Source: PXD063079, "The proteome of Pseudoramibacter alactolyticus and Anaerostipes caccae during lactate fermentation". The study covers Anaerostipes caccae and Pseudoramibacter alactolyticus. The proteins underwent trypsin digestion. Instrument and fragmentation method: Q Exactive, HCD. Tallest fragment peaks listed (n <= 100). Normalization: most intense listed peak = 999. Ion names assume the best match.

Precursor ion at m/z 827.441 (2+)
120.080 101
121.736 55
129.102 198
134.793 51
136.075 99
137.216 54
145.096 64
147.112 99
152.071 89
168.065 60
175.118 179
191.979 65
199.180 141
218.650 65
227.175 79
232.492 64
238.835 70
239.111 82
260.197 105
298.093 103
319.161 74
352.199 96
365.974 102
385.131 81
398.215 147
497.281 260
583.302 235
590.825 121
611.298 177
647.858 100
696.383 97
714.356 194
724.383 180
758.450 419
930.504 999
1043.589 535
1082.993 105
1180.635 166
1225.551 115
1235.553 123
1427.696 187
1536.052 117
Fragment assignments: {"y1": 175.12, "y8": 758.45, "y10": 930.50, "y11": 1043.59, "y12": 1180.64, "y12++": 590.83, "y14": 1427.70, "y14++": 714.36, "b2": 227.18, "b5": 611.30, "b6": 724.38, "a2": 199.18, "a5": 583.30, "a6": 696.38, "internal SC(cam)H": 385.13}
Proposed peptides:
  LISC(cam)HLGN(deam)GASIAAIR - probable
Mods: carbamidomethylation on C4 and deamidation on N8
Intensity explained: 59%
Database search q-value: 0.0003
Protein: Acetate kinase (ackA, E6MEM9)
Stretches of unproven order: S3-C4, G7-N8, G9-I15